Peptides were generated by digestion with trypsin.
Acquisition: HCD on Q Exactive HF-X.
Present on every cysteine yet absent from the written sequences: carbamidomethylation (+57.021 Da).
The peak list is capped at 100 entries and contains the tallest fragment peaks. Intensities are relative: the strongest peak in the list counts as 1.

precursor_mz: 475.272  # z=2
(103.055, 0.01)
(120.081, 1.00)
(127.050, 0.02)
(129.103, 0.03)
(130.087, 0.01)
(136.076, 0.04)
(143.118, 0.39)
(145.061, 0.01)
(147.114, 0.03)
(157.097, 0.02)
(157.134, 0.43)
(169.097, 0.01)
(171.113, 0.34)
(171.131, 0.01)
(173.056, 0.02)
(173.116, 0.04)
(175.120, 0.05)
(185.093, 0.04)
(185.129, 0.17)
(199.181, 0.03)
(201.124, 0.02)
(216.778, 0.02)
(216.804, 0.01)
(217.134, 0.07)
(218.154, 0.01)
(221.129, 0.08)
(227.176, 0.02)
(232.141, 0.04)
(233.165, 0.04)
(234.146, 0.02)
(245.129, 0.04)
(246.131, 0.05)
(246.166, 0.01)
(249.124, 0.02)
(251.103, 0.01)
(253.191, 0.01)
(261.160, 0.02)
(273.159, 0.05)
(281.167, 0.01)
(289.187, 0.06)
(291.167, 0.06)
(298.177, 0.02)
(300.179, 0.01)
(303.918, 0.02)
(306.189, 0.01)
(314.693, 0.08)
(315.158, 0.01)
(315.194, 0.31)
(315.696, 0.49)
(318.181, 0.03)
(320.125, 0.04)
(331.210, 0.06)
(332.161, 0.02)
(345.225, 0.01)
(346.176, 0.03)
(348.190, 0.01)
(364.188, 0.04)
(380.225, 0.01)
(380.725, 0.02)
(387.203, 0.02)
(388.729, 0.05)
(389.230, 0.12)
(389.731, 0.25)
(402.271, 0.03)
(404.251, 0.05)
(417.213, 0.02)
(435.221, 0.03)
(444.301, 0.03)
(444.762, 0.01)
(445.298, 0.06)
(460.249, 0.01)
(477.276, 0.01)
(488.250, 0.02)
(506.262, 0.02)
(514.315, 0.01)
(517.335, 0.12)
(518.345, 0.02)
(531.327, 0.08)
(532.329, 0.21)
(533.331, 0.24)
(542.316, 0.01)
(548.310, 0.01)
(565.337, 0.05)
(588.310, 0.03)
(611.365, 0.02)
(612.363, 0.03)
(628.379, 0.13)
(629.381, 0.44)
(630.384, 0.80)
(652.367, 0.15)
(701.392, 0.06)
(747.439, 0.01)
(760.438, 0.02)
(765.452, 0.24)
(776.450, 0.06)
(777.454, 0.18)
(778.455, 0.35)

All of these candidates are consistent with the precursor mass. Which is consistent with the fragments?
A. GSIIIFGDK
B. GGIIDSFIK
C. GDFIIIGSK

Option: C; peptide: GDFIIIGSK.

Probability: 0.99
Peak labels: imm(F) (120.081); y1-H2O (129.103); y1-NH3 (130.087); a2 (145.061); y1 (147.114); b2 (173.056); y2 (234.146); y3-H2O (273.159); y3 (291.167); b3 (320.125); y4 (404.251); y5 (517.335)